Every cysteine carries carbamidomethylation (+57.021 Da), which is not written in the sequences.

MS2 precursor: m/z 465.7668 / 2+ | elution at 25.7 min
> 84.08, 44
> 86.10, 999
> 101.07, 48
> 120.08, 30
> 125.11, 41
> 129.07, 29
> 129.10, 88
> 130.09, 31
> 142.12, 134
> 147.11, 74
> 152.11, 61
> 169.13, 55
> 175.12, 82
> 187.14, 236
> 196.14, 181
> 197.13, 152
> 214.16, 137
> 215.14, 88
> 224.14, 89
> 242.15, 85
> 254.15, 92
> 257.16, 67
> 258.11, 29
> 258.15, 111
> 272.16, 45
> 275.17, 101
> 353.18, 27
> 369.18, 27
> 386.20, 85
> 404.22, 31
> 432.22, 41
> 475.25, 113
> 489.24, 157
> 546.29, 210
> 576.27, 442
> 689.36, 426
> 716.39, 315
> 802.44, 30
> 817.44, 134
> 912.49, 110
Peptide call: LTGLAAEQK (firm)
PTMs: none | Molecular formula: C40H71N11O14 | Calculated monoisotopic mass: 929.5182 Da | Mass error: +0.9 ppm | Explained intensity: 59% | Protein match: BMP family ABC transporter substrate-binding protein (tpn, A0A0B7GZX0) | Residues: 83-91 | Neutral mass: 929.519 Da | Order not fixed by the main ion series: none
Assigned peaks: 84.08 = K-NH3 immonium, 86.10 = L/I immonium, 101.07 = Q immonium, 129.10 = y1-H2O, 130.09 = y1-NH3, 147.11 = y1, 187.14 = a2, 197.13 = b2-H2O, 215.14 = b2, 254.15 = b3-H2O, 257.16 = y2-H2O, 258.11 = internal EQ, 258.15 = y2-NH3, 272.16 = b3, 275.17 = y2, 386.20 = y3-H2O, 404.22 = y3, 475.25 = y4, 546.29 = y5, 716.39 = y7, 817.44 = y8
Apparently also in the isolation window: QLLSGGAER (2+), giving 175.12 = y1, 242.15 = b2, 432.22 = y4, 489.24 = y5, 576.27 = y6, 689.36 = y7, 802.44 = y8

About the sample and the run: The sample: organism: Treponema phagedenis; material: cell pellet. The peptides come from proteins digested with trypsin. The spectra were recorded on Q Exactive.